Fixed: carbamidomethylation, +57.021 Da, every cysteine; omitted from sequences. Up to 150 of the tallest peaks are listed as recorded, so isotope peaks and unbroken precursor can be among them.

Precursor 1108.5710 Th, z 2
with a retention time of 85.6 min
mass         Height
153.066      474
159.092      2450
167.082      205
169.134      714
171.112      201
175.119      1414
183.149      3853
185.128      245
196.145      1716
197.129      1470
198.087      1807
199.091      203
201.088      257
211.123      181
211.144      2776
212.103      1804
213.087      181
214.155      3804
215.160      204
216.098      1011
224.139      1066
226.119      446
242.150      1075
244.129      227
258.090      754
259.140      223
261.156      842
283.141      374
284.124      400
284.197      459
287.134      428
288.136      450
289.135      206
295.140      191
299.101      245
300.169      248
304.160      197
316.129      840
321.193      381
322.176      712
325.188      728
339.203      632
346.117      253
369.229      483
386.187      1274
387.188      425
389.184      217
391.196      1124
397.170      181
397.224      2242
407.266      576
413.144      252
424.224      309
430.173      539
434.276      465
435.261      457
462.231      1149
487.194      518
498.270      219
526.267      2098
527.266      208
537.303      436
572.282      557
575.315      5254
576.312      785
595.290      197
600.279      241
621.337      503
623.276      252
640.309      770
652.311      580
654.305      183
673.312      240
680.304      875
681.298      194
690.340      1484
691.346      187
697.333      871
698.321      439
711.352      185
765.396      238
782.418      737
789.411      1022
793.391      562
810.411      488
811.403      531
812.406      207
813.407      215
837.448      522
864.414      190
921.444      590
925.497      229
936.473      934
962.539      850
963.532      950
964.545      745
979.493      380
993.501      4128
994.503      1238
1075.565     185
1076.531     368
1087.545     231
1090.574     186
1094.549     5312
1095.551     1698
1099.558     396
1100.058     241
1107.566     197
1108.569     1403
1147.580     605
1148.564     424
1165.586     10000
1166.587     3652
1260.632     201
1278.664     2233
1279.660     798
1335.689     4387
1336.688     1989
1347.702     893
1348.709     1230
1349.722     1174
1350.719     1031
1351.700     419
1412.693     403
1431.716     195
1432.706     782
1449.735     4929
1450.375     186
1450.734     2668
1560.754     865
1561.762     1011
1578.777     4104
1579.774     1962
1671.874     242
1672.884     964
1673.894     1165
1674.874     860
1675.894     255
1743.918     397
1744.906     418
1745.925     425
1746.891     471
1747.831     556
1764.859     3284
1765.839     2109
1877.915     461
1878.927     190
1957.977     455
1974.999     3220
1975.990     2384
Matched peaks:
159.092  immonium W
171.112  int(GI)
175.119  y1
183.149  int(IP-CO)
185.128  int(IA)
211.144  int(IP)
214.155  a2
215.160  a2 M+1
224.139  b2-H2O
242.150  b2
287.134  y2-NH3
288.136  int(WE-CO)
300.169  int(IW)
304.160  y2
316.129  int(WE)
321.193  b3-H2O
322.176  b3-NH3
339.203  b3
387.188  int(DLAS)
391.196  y3
397.224  int(PIW)
430.173  int(WEN)
434.276  b4-H2O
435.261  b4-NH3
462.231  y4
487.194  int(WENG)
526.267  int(PIWE)
527.266  int(PIWE) M+1
575.315  y5
621.337  b5-NH3
640.309  int(PIWEN)
673.312  y6-NH3
690.340  y6
691.346  y6 M+1
697.333  int(PIWENG)
789.411  y7
921.444  b8-NH3
936.473  y8
979.493  y18-NH3 2+
993.501  y9
994.503  y9 M+1
1076.531  y10-H2O
1094.549  y10
1095.551  y10 M+1
1099.558  precursor-H2O 2+
1100.058  precursor-H2O 2+ M+1
1108.569  precursor 2+
1147.580  y11-H2O
1148.564  y11-NH3
1165.586  y11
1166.587  y11 M+1
1278.664  y12
1279.660  y12 M+1
1335.689  y13
1336.688  y13 M+1
1431.716  y14-H2O
1432.706  y14-NH3
1449.735  y14
1450.734  y14 M+1
1560.754  y15-H2O
1561.762  y15-NH3
1578.777  y15
1579.774  y15 M+1
1747.831  y16-NH3
1764.859  y16
1957.977  y18-NH3
1974.999  y18
1975.990  y18 M+1
Candidates, best first:
#1 QIPIWENGIATGFVDLASER (prob. 0.99)
Molecular formula: C100H154N26O31 | Calculated mass: 2215.1273 Da | Precursor mass error: +0.1 ppm | Backbone bonds with an ion: 18 of 19 | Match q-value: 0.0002 | Precursor neutral mass: 2215.127 Da

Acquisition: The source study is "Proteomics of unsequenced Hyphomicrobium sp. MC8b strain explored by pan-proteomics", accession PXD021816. Sample species: Hyphomicrobium sp. MC8b. Conditions of this sample: strain: MC8b; material: cells; medium: mineral minimal medium; time: exponential phase; genome: PRJEB40967. Digest: trypsin. Measurements were performed with Q Exactive HF as the instrument.